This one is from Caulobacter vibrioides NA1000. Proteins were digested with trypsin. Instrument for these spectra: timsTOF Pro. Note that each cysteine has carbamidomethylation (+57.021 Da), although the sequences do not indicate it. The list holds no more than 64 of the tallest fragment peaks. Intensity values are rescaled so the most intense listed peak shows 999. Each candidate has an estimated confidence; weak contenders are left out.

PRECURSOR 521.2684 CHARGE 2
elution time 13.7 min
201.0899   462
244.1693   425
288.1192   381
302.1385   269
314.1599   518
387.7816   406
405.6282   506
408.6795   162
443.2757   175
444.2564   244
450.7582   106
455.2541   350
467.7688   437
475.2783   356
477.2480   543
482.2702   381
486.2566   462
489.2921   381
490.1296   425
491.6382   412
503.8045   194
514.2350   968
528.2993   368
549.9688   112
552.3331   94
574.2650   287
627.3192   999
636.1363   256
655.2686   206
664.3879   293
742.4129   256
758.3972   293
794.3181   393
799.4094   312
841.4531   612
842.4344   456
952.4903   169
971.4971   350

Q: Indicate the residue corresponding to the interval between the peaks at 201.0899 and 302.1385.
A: Between the peaks lies a gap of 101.0486, matching threonine (T), for which the residue mass is 101.0477.

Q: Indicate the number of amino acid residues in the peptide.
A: 9 residues in total.

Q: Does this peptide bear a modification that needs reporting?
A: The answer is no.

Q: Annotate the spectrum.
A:
514.2350: y4
627.3192: y5
314.1599: y5++
841.4531: y7
201.0899: b2
302.1385: b3
528.2993: b5
952.4903: y8-H2O

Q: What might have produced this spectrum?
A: AETLLSHDR
Est. probability: 90%

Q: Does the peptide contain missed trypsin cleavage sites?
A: The peptide contains none.

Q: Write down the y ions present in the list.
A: y4, y5 and y7.